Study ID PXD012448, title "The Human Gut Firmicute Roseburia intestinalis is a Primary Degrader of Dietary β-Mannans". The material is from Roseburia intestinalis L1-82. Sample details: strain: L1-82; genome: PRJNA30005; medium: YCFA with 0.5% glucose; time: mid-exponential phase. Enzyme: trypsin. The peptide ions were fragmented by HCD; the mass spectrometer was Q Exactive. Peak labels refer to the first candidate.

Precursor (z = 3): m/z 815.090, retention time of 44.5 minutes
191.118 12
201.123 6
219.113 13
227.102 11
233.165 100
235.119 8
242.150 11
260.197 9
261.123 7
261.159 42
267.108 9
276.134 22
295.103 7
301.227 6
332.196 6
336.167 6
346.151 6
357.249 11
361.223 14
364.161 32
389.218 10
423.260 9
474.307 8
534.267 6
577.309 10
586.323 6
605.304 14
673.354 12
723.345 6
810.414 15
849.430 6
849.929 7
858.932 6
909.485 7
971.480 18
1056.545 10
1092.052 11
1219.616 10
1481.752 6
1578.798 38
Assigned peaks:
internal FA-CO 191.118
internal FA 219.113
internal PE 227.102
a(2) 233.165
internal HP 235.119
internal AGL 242.150
y(2) 260.197
internal PY 261.123
b(2) 261.159
internal EH 267.108
internal FAG 276.134
b(3) 332.196
internal PEH-H2O 346.151
a(4) 361.223
internal PEH 364.161
b(4) 389.218
y(3) 423.260
y(4) 586.323
y(5) 673.354
internal PEHPYV 723.345
y(6) 810.414
y(13)-H2O++ 849.430
y(13)-H2O++ 13C 849.929
y(7) 909.485
y(15)++ 971.480
y(8) 1056.545
y(18)++ 1092.052
y(9) 1219.616
y(11) 1481.752
y(12) 1578.798
Candidate: LFAGLPEHPYVYFVHSYYLK 0.99
Modified residues: none | Formula: C123H167N25O28 | Calculated mass: 2442.2412 Da | Matched intensity: 86% | Backbone bonds with an ion: 14 of 19 | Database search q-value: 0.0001